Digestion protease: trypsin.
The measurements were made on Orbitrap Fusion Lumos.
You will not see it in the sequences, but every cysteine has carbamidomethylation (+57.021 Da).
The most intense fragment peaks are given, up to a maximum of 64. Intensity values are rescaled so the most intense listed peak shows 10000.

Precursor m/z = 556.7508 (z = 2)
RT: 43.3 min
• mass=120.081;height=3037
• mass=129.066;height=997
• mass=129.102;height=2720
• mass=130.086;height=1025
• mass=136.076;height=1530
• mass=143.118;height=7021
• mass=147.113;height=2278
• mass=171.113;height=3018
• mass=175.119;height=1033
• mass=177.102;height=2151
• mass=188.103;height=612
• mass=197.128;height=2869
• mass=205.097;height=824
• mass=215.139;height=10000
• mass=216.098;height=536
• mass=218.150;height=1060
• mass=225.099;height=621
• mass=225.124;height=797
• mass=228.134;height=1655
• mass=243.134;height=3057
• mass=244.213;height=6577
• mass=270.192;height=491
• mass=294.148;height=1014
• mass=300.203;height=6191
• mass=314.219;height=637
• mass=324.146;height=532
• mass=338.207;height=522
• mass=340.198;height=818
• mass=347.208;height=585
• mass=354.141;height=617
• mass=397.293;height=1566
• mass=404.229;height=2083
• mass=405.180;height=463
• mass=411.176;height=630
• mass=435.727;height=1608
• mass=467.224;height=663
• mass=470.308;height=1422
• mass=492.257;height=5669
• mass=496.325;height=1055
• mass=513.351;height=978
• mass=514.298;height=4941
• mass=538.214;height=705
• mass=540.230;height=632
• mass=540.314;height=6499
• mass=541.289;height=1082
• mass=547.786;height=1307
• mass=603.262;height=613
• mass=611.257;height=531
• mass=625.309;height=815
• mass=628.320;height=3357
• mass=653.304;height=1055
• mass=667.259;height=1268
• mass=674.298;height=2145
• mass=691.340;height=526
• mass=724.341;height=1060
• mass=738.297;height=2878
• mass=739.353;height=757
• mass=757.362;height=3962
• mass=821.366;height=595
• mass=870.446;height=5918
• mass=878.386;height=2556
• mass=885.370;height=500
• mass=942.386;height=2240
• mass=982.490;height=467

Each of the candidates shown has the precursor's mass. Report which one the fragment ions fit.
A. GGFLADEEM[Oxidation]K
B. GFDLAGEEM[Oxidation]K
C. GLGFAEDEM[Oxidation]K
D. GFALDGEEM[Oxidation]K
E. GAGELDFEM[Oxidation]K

Answer: C (GLGFAEDEM[Oxidation]K). Matching b and y ions: 4 for A, 3 for B, 9 for C, 3 for D and 3 for E.

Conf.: very high
Fragment assignments:
y1 147.11
y2 294.15
y4 538.21
y5 667.26
y6 738.30
y7 885.37
y8 942.39
b2 171.11
b3 228.13
y1-H2O 129.10
y1-NH3 130.09
y3-H2O 405.18
y5-CH4SO 603.26
y6-CH4SO 674.30
y7-CH4SO 821.37
y8-CH4SO 878.39
a2 143.12
F immonium 120.08
Looks chimeric with: EILESHWAK/2 at m/z 556.79, with y2 218.15, b2 243.13, y3 404.23, y4 541.29, y5 628.32, y6 757.36, y7 870.45